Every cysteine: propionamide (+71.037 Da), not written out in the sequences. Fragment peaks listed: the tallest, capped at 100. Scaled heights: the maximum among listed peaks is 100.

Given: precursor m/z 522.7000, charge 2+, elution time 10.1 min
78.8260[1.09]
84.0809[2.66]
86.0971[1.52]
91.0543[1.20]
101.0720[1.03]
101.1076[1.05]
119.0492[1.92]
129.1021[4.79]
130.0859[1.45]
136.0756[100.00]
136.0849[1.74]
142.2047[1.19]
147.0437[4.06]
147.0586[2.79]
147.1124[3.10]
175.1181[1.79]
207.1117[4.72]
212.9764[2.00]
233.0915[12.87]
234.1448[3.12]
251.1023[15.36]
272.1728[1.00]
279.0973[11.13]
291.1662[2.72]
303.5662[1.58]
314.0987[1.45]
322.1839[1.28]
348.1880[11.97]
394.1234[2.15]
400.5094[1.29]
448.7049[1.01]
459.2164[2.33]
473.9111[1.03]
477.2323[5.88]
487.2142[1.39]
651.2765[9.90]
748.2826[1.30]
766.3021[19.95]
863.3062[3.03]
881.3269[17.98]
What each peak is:
84.0809	immonium K-NH3
101.1076	immonium K
129.1021	y1-H2O
130.0859	y1-NH3
136.0756	immonium Y
147.1124	y1
234.1448	y2
251.1023	a2
279.0973	b2
291.1662	y3
348.1880	y4
394.1234	b3
459.2164	y5-H2O
477.2323	y5
651.2765	y6
766.3021	y7
881.3269	y8
Matches:
* YDDCEGGSK (99%)
PTMs: only the fixed ones; Chemical formula: C41H61N11O19S; Cleavages seen: 8 of 8; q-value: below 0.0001; Protein match: Cubilin (CUBN, F1MKV7); Species: Bos taurus

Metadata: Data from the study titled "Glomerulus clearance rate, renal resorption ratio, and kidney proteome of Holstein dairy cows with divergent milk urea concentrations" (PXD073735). Origin (species): Bos taurus. The sample: strain: German Holstein; material: kidney cortex and medulla; medium: total mixed ration, 15% crude protein. The proteins underwent trypsin digestion. Instrument used: Q Exactive HF.